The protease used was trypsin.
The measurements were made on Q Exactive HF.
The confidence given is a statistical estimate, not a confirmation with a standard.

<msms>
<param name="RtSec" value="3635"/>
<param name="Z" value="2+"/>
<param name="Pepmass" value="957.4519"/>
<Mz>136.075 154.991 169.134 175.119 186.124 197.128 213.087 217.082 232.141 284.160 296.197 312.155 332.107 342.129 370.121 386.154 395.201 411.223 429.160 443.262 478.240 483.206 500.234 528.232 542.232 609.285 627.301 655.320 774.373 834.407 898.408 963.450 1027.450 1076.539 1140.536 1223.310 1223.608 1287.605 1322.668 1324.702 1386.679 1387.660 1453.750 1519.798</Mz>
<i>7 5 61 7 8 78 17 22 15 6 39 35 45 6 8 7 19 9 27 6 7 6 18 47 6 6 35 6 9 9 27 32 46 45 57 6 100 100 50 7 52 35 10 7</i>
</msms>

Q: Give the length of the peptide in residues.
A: 16 amino acid residues.

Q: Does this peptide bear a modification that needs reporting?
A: Yes, record oxidation on M13.

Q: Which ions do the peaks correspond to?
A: 175.119 y1, 232.141 y2, 395.201 y3, 542.232 y4, 655.320 y5, 898.408 y7, 1027.450 y8, 1140.536 y9, 1287.605 y10, 1386.679 y11, 217.082 b2, 332.107 b3, 429.160 b4, 528.232 b5, 627.301 b6, 774.373 b7, 478.240 y4-CH4SO, 834.407 y7-CH4SO, 963.450 y8-CH4SO, 1076.539 y9-CH4SO, 1223.608 y10-CH4SO, 1322.668 y11-CH4SO, 609.285 b6-H2O, 500.234 a5, 169.134 internal-PV-CO, 197.128 internal-PV, 213.087 internal-DP, 296.197 internal-PVV, 312.155 internal-DPV, 342.129 internal-EDP, 411.223 internal-DPVV, 443.262 internal-PVVF, 136.075 Imm-Y

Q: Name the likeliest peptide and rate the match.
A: SEDPVVFLENELM(+15.99)YGR
P(correct): 0.99
Could also be: nothing close

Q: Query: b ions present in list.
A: b2, b3, b4, b5, b6 and b7.

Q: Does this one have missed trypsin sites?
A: Missed cleavages: none.

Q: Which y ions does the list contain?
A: y1, y2, y3, y4, y5, y7, y8, y9, y10 and y11.

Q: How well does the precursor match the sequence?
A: Against the calculated m/z of 957.4511, the error is +0.8 ppm.